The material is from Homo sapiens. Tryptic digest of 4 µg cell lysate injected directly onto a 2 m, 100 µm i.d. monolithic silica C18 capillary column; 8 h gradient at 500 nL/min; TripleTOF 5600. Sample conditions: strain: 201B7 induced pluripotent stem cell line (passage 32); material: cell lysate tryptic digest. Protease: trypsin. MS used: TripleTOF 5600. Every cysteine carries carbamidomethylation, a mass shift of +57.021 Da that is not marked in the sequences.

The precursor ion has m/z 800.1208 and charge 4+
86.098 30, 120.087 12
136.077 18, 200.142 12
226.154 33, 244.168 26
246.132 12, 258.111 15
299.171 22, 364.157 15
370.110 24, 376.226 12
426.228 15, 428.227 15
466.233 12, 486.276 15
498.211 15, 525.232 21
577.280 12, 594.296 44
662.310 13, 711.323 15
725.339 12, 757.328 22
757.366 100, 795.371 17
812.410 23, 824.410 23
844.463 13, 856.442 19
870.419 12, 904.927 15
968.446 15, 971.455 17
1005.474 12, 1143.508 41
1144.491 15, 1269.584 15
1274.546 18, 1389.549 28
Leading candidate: SDPKPGVMTQEVGQLLQDMGDDVYQQYR
Match probability: 0.90
Formula: C136H213N37O48S2
Error: -8.3 ppm
Share of listed intensity explained: 54%
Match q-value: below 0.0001
Protein: E3 ubiquitin-protein ligase HUWE1 (HUWE1, Q7Z6Z7)
Species: Homo sapiens
Neutral mass: 3196.454 Da
Order taken from the database: S1-M8, T9-Q17, G20-D21, Q26-R28
Ions assigned: 466.233 is y3 +QYR; 594.296 is y4 +Q; 757.366 is y5 +Y; 856.442 is y6 +V; 971.455 is y7 +D; 1143.508 is y9 +GD; 1274.546 is y10 +M; 1389.549 is y11 +D; 812.410 is b8; 577.280 is y4-NH3; 1005.474 is y17-H2O++; 795.371 is b8-NH3; 226.154 is int(PK); 299.171 is int(GQL); 86.098 is imm. L/I; 136.077 is imm. Y